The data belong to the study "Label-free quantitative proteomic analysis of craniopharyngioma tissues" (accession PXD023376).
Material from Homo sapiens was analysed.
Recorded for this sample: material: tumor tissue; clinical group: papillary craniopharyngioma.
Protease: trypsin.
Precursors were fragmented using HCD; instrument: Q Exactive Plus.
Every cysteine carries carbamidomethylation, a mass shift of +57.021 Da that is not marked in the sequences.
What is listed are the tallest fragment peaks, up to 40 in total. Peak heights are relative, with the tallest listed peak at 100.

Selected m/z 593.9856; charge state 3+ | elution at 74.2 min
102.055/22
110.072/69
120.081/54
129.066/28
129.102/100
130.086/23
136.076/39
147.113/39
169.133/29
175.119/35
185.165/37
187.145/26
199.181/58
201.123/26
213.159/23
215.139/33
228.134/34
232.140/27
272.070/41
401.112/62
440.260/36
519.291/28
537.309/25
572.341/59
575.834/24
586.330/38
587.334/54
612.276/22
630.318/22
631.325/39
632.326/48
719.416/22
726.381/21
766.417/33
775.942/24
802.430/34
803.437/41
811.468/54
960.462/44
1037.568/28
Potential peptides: {"QCELVITGIGHPITNK": "very likely"}
Mods: only the fixed ones
Formula: C77H130N22O24S
Calculated monoisotopic mass: 1778.9349 Da
Mass error: +0.0 ppm
Explained intensity: 41%
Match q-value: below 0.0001
Neutral mass: 1778.935 Da
Order taken from the database: Q1-V5, T7-G8, G10-H11, P12-N15
Assignments: 102.055 -> imm E, 110.072 -> imm H, 129.102 -> y1-H2O, 130.086 -> y1-NH3, 147.113 -> y1, 228.134 -> internal GIG, 272.070 -> b2-NH3, 401.112 -> b3-NH3, 440.260 -> y8(2+), 519.291 -> y10(2+), 572.341 -> y5, 575.834 -> y11(2+), 612.276 -> b5-H2O, 766.417 -> y7, 1037.568 -> y10